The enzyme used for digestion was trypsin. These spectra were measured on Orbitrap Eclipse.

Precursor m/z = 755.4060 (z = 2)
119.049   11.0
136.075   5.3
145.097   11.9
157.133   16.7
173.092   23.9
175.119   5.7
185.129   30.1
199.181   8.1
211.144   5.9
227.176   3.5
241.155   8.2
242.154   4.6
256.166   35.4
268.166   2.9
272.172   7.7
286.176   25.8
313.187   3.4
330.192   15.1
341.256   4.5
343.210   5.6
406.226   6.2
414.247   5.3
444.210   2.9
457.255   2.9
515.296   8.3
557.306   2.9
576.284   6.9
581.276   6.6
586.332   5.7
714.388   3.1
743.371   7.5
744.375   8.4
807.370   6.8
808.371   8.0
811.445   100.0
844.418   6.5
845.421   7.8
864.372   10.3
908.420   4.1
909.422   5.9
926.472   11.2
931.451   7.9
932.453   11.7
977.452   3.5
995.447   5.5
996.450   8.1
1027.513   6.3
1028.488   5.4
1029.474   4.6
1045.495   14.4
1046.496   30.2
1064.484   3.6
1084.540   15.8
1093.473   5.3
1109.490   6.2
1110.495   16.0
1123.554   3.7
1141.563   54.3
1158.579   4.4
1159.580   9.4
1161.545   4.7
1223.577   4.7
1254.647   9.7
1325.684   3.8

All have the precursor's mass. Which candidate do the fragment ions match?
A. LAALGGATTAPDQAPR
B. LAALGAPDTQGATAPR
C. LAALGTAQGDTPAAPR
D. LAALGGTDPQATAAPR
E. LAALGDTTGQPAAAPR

The answer is D. Matching the b and y ions to the spectrum gives 10 for A, 10 for B, 10 for C, 17 for D and 10 for E.

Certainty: confident, 99%
Peaks accounted for: internal-AT-28 = 145.10 | a2 = 157.13 | internal-AT = 173.09 | y1 = 175.12 | b2 = 185.13 | b3 = 256.17 | y2 = 272.17 | internal-AALG = 313.19 | y3 = 343.21 | y8^2 = 406.23 | y4 = 414.25 | y5 = 515.30 | y6 = 586.33 | y7 = 714.39 | y8 = 811.45 | y9 = 926.47 | y10 = 1027.51 | y11 = 1084.54 | y12-18 = 1123.55 | y12 = 1141.56 | y13 = 1254.65 | y14 = 1325.68